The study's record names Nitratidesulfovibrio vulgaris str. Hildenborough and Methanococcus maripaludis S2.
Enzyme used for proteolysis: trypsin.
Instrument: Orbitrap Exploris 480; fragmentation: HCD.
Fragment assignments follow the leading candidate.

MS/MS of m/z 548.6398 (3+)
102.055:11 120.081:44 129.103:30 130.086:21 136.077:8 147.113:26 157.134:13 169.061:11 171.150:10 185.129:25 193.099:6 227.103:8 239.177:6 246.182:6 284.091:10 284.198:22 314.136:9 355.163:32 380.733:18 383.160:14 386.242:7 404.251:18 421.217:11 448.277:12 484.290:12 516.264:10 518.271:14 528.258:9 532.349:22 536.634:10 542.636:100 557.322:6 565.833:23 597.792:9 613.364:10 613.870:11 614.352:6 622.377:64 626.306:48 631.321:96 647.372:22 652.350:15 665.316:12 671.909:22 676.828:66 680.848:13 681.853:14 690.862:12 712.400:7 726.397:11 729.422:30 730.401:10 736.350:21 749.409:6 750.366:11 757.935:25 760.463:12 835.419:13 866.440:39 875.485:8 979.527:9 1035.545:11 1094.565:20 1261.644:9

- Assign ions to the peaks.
  102.055 is a1; 129.103 is y1-H2O; 130.086 is y1-NH3; 147.113 is y1; 169.061 is b2-H2O; 246.182 is y2; 284.091 is b3-H2O; 380.733 is y7²⁺; 383.160 is b4-H2O; 386.242 is y4-H2O; 404.251 is y4; 448.277 is y12³⁺; 484.290 is internal DVLR; 532.349 is y5; 542.636 is p-H2O³⁺; 557.322 is y10-NH3²⁺; 565.833 is y10²⁺; 613.364 is y11-H2O²⁺; 613.870 is y11-NH3²⁺; 622.377 is y11²⁺; 647.372 is y6; 652.350 is b6-H2O; 671.909 is y12²⁺; 690.862 is b13-H2O²⁺; 729.422 is y13²⁺; 749.409 is b14²⁺; 757.935 is y14²⁺; 760.463 is y7; 866.440 is b8-H2O; 875.485 is y8; 979.527 is b9-H2O; 1094.565 is b10-H2O

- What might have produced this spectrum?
  EGDVLRVDLDKGTVK (very strong, 99%)